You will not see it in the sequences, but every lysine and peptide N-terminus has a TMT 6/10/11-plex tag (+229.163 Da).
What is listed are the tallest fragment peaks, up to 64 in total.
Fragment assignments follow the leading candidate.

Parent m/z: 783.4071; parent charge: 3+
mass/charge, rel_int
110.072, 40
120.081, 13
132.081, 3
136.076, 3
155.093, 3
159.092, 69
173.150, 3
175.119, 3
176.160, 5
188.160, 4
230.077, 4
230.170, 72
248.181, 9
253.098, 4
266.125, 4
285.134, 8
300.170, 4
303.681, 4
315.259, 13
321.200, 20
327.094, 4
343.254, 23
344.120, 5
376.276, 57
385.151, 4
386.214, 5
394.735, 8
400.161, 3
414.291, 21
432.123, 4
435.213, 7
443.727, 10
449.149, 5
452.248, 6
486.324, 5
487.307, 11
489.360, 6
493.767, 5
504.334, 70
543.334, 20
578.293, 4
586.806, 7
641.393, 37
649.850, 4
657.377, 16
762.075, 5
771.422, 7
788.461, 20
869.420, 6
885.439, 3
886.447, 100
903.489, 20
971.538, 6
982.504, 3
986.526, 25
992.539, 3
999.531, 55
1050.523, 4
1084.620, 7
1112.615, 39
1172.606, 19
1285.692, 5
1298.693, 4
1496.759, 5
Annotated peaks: 376.276 = y1 +K; 504.334 = y2 +Q; 641.393 = y3 +H; 321.200 = y3^2+; 788.461 = y4 +F; 394.735 = y4^2+; 903.489 = y5 +D; 452.248 = y5^2+; 1050.523 = y6 +M(ox); 343.254 = b1 +I; 414.291 = b2 +A; 543.334 = b3 +E; 657.377 = b4 +N; 771.422 = b5 +N; 886.447 = b6 +D; 999.531 = b7 +L; 1112.615 = b8 +L; 1298.693 = b9 +W; 486.324 = y2-H2O; 487.307 = y2-NH3; 986.526 = y6-CH4SO; 1172.606 = y7-CH4SO; 1285.692 = y8-CH4SO; 869.420 = b6-NH3; 982.504 = b7-NH3; 1496.759 = b11-CH4SO; 315.259 = a1; 971.538 = a7; 1084.620 = a8; 762.075 = parent-CH4SO^3+; 230.077 = int. ND; 266.125 = int. HQ; 285.134 = int. FH; 300.170 = int. LW; 344.120 = int. NND; 400.161 = int. DFH; 449.149 = int. WM(ox)D; 110.072 = imm. H; 120.081 = imm. F; 159.092 = imm. W; 230.170 = whole tag
Match: IAENNDLLWM(ox)DFHQK
ID confidence: high
Modified residues: oxidation on M10 | Share of listed intensity explained: 89% | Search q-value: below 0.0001 | Protein match: Myc box-dependent-interacting protein 1 (BIN1, A0A3Q2KPL5) | Location: 103-117 | Observed mass: 2347.199 Da

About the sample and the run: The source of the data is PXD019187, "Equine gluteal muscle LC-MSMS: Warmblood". Taxon: Equus caballus. Sample conditions: strain: Warmblood; material: gluteus medius muscle; mixed groups: myofibrillar myopathy and control horses in one TMT10 set; extract: RIPA buffer protein extract, tryptic peptides. The protein sample was treated with trypsin for digestion. Which instrument? Q Exactive HF.